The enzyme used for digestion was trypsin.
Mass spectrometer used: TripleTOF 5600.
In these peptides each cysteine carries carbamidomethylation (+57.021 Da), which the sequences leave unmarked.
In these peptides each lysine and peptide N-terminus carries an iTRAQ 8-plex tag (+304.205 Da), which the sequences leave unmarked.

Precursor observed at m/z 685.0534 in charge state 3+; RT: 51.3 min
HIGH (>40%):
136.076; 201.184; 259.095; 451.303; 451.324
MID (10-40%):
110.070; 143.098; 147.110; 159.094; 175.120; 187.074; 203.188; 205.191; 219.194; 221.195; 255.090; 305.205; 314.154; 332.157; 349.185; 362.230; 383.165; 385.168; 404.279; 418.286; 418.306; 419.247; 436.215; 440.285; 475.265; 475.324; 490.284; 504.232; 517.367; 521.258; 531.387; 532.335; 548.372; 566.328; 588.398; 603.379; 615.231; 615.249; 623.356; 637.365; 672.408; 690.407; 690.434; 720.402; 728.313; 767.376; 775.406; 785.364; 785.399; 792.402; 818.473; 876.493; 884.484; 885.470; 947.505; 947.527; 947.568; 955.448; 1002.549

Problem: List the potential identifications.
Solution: NALSWALENLADK
Est. probability: 99%

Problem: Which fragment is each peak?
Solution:
  451.324 y1
  159.094 immonium W
  419.247 b1
  490.284 b2
  603.379 b3
  947.527 b6
  876.493 b5
  672.408 b4-H2O
  690.407 b4

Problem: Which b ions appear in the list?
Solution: b1, b2, b3, b4, b5 and b6.

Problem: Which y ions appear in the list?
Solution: y1.